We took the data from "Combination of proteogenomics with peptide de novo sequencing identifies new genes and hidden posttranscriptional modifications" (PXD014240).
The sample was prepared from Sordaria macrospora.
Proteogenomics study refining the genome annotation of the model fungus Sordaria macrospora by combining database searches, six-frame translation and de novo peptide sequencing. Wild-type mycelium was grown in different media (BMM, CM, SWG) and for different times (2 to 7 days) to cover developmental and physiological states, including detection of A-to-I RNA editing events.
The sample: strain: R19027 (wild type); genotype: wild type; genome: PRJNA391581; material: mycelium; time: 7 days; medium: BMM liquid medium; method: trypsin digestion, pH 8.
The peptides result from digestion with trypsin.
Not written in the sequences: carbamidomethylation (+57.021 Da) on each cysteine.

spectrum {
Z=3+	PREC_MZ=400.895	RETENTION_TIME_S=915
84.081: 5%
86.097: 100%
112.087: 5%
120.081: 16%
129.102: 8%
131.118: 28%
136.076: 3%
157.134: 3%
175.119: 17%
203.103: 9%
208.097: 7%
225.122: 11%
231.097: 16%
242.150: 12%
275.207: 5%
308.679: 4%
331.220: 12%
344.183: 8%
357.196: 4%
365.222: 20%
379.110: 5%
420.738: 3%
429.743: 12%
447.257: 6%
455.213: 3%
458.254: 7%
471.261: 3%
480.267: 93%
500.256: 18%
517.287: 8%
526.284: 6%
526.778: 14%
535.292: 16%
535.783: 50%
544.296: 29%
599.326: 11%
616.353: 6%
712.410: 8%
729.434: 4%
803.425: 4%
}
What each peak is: imm(L/I) 86.097; imm(R-NH3) 112.087; y(1) 175.119; int(TE-CO) 203.103; b(2)-NH3 225.122; int(TE) 231.097; b(2) 242.150; y(5)(2+) 308.679; y(2) 331.220; int(TEL) 344.183; y(6)(2+) 365.222; y(7)-H2O(2+) 420.738; y(7)(2+) 429.743; b(4)-NH3 455.213; y(8)-H2O(2+) 471.261; y(8)(2+) 480.267; y(4)-NH3 500.256; y(4) 517.287; y(9)-H2O(2+) 535.292; y(9)-NH3(2+) 535.783; y(9)(2+) 544.296; y(5)-NH3 599.326; y(5) 616.353; y(6)-NH3 712.410; y(6) 729.434
Best candidate: LQTELVGERR [99%]
Modified residues: none; Formula: C50H89N17O17; Bond coverage: 8 of 9; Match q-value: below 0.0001; Source protein: Chitin synthase A (SMACR_01799, A0A8S9A0I3); Position in protein: 1798-1807; Taxon: Sordaria macrospora; Precursor neutral mass: 1199.663 Da; Order taken from the database: G7-E8